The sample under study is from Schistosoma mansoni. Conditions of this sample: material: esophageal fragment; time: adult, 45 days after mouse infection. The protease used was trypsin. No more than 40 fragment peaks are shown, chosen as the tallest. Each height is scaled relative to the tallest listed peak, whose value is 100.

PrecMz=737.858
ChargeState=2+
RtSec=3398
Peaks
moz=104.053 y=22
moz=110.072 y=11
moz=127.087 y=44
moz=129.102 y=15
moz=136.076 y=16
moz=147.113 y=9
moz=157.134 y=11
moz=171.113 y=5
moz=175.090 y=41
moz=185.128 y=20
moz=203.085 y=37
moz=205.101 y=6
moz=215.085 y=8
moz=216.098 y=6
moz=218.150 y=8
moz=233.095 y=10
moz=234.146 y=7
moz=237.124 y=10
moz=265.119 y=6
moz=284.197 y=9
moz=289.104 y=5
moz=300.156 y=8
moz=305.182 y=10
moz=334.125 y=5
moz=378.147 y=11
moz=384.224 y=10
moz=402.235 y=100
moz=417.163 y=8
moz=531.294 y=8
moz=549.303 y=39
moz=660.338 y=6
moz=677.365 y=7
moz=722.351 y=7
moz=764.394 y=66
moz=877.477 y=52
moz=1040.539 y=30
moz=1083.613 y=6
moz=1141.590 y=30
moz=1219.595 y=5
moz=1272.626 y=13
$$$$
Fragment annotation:
147.113	y1
218.150	y2
305.182	y3
402.235	y4
549.303	y5
677.365	y6
764.394	y7
877.477	y8
1040.539	y9
1141.590	y10
1272.626	y11
203.085	b2
334.125	b3
129.102	y1-H2O
384.224	y4-H2O
531.294	y5-H2O
660.338	y6-NH3
417.163	b4-H2O
175.090	a2
205.101	internal-MT-CO
215.085	internal-MT-H2O
216.098	internal-SQ
233.095	internal-MT
237.124	internal-TY-CO
265.119	internal-TY
104.053	imm(M)
136.076	imm(Y)
Proposed peptide: AMMTYLSQFPSAK (almost certain)
Monoisotopic mass: 1473.6996 Da
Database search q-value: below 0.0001
Measured neutral mass: 1473.701 Da